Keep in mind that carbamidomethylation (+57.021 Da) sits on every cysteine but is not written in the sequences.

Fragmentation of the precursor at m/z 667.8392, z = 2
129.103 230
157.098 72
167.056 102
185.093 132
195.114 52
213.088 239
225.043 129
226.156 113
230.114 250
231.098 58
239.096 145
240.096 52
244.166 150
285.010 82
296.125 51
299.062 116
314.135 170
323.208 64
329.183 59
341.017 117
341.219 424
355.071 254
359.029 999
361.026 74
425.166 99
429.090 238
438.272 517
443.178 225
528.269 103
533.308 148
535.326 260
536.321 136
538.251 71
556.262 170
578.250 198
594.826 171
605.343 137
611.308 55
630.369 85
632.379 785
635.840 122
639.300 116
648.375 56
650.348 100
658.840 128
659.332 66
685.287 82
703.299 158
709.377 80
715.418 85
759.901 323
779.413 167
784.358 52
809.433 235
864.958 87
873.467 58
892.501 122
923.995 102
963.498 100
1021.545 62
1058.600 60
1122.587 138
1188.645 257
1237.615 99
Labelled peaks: 244.17 = y(2) +PK; 341.22 = y(3) +P; 438.27 = y(4) +P; 535.33 = y(5) +P; 632.38 = y(6) +P; 779.41 = y(7) +M[+15.9949]; 892.50 = y(8) +L; 1021.55 = y(9) +E; 1122.59 = y(10) +T; 1237.62 = y(11) +D; 213.09 = b(2) +PD; 314.14 = b(3) +T; 443.18 = b(4) +E; 556.26 = b(5) +L; 703.30 = b(6) +M[+15.9949]; 129.10 = y(1)-H2O; 226.16 = y(2)-H2O; 323.21 = y(3)-H2O; 715.42 = y(7)-CH4SO; 296.13 = b(3)-H2O; 425.17 = b(4)-H2O; 538.25 = b(5)-H2O; 639.30 = b(6)-CH4SO; 685.29 = b(6)-H2O; 185.09 = a(2); 528.27 = a(5); 635.84 = precursor-CH4SO²⁺; 195.11 = internal PP; 231.10 = internal TE
Suggested sequence: PDTELM[+15.9949]PPPPPK
Estimated confidence: high, 99%
Formula: C60H95N13O19S
Intensity explained: 49%
Backbone bonds with an ion: 10 of 11
Protein: mRNA-capping enzyme (RNGTT, O60942)
Residues: 580-591
Observed mass: 1333.664 Da

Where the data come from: The origin of the sample is Homo sapiens. Tandem mass spectra were obtained by HCD.